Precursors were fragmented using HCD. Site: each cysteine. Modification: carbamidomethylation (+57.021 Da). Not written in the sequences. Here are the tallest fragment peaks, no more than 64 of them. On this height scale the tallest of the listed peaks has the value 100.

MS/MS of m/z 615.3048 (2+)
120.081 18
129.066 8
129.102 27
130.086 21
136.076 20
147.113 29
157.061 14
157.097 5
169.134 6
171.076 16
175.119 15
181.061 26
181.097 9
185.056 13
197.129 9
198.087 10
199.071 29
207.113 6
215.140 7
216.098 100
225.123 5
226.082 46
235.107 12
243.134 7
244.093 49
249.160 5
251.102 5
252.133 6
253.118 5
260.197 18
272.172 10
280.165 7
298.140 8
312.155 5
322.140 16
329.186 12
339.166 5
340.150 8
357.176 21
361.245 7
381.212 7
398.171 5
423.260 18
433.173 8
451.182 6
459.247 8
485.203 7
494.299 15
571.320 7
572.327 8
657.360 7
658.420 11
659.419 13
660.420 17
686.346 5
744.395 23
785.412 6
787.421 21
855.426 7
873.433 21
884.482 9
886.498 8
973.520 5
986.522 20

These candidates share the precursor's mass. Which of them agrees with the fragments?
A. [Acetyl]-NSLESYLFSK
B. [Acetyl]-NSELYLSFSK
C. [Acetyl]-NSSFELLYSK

A: [Acetyl]-NSLESYLFSK. b and y ions with a match: 11 for A, 6 for B and 4 for C.

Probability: 0.99
Labelled peaks: immonium F = 120.081, a1 = 129.066, y1-H2O = 129.102, y1-NH3 = 130.086, immonium Y = 136.076, y1 = 147.113, b1 = 157.061, internal FS-CO = 207.113, internal LE-CO = 215.140, a2 = 216.098, internal LE-H2O = 225.123, b2-H2O = 226.082, internal FS = 235.107, internal LE = 243.134, b2 = 244.093, internal SY = 251.102, y5 2+ = 329.186, b3-H2O = 339.166, b3-NH3 = 340.150, b3 = 357.176, y3 = 381.212, y4 = 494.299, y5 = 657.360, y6 = 744.395, y7-H2O = 855.426, y7 = 873.433, y8 = 986.522